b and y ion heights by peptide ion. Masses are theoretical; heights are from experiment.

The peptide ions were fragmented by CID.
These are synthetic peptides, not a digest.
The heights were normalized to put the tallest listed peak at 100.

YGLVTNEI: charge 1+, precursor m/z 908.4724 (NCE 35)
1. 777.378, Intensität 100.0 (b7)
2. 476.235, Intensität 35.2 (y4)
3. 648.335, Intensität 23.9 (b6)
4. 534.292, Intensität 16.9 (b5)
5. 575.304, Intensität 14.1 (y5)
6. 433.245, Intensität 8.5 (b4)
7. 688.388, Intensität 8.5 (y6)
8. 334.176, Intensität 7.0 (b3)
9. 375.187, Intensität 2.8 (y3)

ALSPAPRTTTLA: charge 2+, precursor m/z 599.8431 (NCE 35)
1. 507.783, Intensität 100.0 (y10++)
2. 464.267, Intensität 94.0 (y9++)
3. 498.777, Intensität 36.0 (b10++)
4. 555.319, Intensität 29.0 (b11++)
5. 927.526, Intensität 28.0 (y9)
6. 759.436, Intensität 20.0 (y7)
7. 1014.558, Intensität 11.0 (y10)
8. 272.160, Intensität 9.0 (b3)
9. 996.547, Intensität 8.0 (b10)
10. 440.250, Intensität 6.0 (b5)
11. 537.303, Intensität 5.0 (b6)
12. 830.473, Intensität 3.0 (y8)
13. 185.128, Intensität 2.0 (b2)
14. 203.139, Intensität 2.0 (y2)
15. 405.234, Intensität 2.0 (y4)
16. 564.325, Intensität 2.0 (y11++)
17. 895.500, Intensität 2.0 (b9)
18. 415.740, Intensität 1.0 (y8++)
19. 506.282, Intensität 1.0 (y5)

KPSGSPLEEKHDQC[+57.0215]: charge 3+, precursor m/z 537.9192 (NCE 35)
1. 742.328, Intensität 100.0 (y13++)
2. 717.355, Intensität 51.0 (b13++)
3. 653.325, Intensität 45.0 (b12++)
4. 693.801, Intensität 19.0 (y12++)
5. 179.048, Intensität 13.0 (y1)
6. 307.107, Intensität 7.0 (y2)
7. 578.259, Intensität 7.0 (y9++)
8. 650.285, Intensität 7.0 (y11++)
9. 667.377, Intensität 7.0 (b7)
10. 457.241, Intensität 6.0 (b5)
11. 473.190, Intensität 6.0 (y7++)
12. 687.288, Intensität 6.0 (y5)
13. 408.669, Intensität 5.0 (y6++)
14. 595.812, Intensität 5.0 (b11++)
15. 529.732, Intensität 4.0 (y8++)
16. 559.193, Intensität 4.0 (y4)
17. 621.775, Intensität 4.0 (y10++)
18. 796.420, Intensität 4.0 (b8)
19. 816.331, Intensität 4.0 (y6)
20. 226.155, Intensität 3.0 (b2)
21. 344.148, Intensität 3.0 (y5++)
22. 422.134, Intensität 3.0 (y3)
23. 463.235, Intensität 3.0 (b9++)
24. 925.463, Intensität 3.0 (b9)
25. 945.373, Intensität 3.0 (y7)
26. 277.650, Intensität 2.0 (b6++)
27. 398.714, Intensität 2.0 (b8++)
28. 554.293, Intensität 2.0 (b6)
29. 1155.510, Intensität 2.0 (y9)
30. 1053.557, Intensität 1.0 (b10)

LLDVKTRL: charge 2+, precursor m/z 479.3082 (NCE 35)
1. 422.766, Intensität 100.0 (y7++)
2. 366.224, Intensität 75.0 (y6++)
3. 731.441, Intensität 68.0 (y6)
4. 413.761, Intensität 46.0 (b7++)
5. 517.346, Intensität 44.0 (y4)
6. 342.202, Intensität 37.0 (b3)
7. 616.414, Intensität 36.0 (y5)
8. 389.251, Intensität 27.0 (y3)
9. 308.711, Intensität 23.0 (y5++)
10. 227.175, Intensität 18.0 (b2)
11. 441.271, Intensität 6.0 (b4)
12. 844.525, Intensität 4.0 (y7)
13. 259.176, Intensität 3.0 (y4++)
14. 288.203, Intensität 3.0 (y2)
15. 826.515, Intensität 3.0 (b7)
16. 670.413, Intensität 2.0 (b6)
17. 569.366, Intensität 1.0 (b5)

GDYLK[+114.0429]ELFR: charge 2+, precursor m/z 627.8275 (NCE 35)
1. 541.803, Intensität 100.0 (y7++)
2. 806.452, Intensität 89.0 (y5)
3. 564.314, Intensität 87.0 (y4)
4. 322.187, Intensität 81.0 (y2)
5. 933.468, Intensität 58.0 (b7)
6. 691.341, Intensität 40.0 (b5)
7. 435.271, Intensität 32.0 (y3)
8. 460.272, Intensität 30.0 (y6++)
9. 336.119, Intensität 29.0 (b3)
10. 599.317, Intensität 25.0 (y8++)
11. 1080.536, Intensität 25.0 (b8)
12. 919.536, Intensität 18.0 (y6)
13. 403.730, Intensität 14.0 (y5++)
14. 820.384, Intensität 14.0 (b6)
15. 449.203, Intensität 13.0 (b4)
16. 1082.599, Intensität 3.0 (y7)
17. 540.772, Intensität 2.0 (b8++)
18. 467.237, Intensität 1.0 (b7++)

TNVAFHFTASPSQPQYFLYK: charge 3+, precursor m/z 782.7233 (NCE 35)
1. 958.503, Intensität 100.0 (y7)
2. 635.827, Intensität 92.0 (y10++)
3. 694.833, Intensität 54.0 (b13++)
4. 1076.516, Intensität 48.0 (b10)
5. 479.755, Intensität 24.0 (y7++)
6. 679.343, Intensität 24.0 (y11++)
7. 989.484, Intensität 16.0 (b9)
8. 1016.502, Intensität 15.0 (y17++)
9. 1066.036, Intensität 12.0 (y18++)
10. 1388.659, Intensität 12.0 (b13)
11. 630.804, Intensität 10.0 (b12++)
12. 1018.997, Intensität 10.0 (b18++)
13. 1100.529, Intensität 10.0 (b19++)
14. 1270.647, Intensität 9.0 (y10)
15. 962.455, Intensität 8.0 (b17++)
16. 1086.562, Intensität 8.0 (y8)
17. 570.329, Intensität 7.0 (y4)
18. 733.392, Intensität 7.0 (y5)
19. 670.331, Intensität 6.0 (b6)
20. 423.260, Intensität 5.0 (y3)
21. 538.762, Intensität 5.0 (b10++)
22. 765.385, Intensität 5.0 (y13++)
23. 918.447, Intensität 5.0 (b8)
24. 1173.594, Intensität 5.0 (y9)
25. 310.176, Intensität 4.0 (y2)
26. 543.785, Intensität 4.0 (y8++)
27. 587.288, Intensität 4.0 (b11++)
28. 861.451, Intensität 4.0 (y6)
29. 888.921, Intensität 4.0 (b16++)
30. 980.983, Intensität 4.0 (y16++)
31. 315.166, Intensität 3.0 (b3)
32. 714.862, Intensität 3.0 (y12++)
33. 907.449, Intensität 3.0 (y15++)
34. 1260.601, Intensität 3.0 (b12)
35. 743.360, Intensität 2.0 (b14++)
36. 807.389, Intensität 2.0 (b15++)
37. 817.399, Intensität 2.0 (b7)
38. 838.920, Intensität 2.0 (y14++)
39. 1357.679, Intensität 1.0 (y11)

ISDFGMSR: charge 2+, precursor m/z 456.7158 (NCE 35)
1. 712.308, Intensität 100.0 (y6)
2. 450.213, Intensität 62.0 (y4)
3. 799.340, Intensität 42.0 (y7)
4. 597.281, Intensität 39.0 (y5)
5. 201.123, Intensität 36.0 (b2)
6. 316.150, Intensität 18.0 (b3)
7. 393.191, Intensität 17.0 (y3)
8. 262.151, Intensität 12.0 (y2)
9. 400.174, Intensität 9.0 (y7++)
10. 175.119, Intensität 7.0 (y1)
11. 520.240, Intensität 7.0 (b5)
12. 651.281, Intensität 7.0 (b6)
13. 356.658, Intensität 5.0 (y6++)
14. 225.610, Intensität 4.0 (y4++)
15. 299.144, Intensität 2.0 (y5++)
16. 463.219, Intensität 2.0 (b4)
17. 738.313, Intensität 2.0 (b7)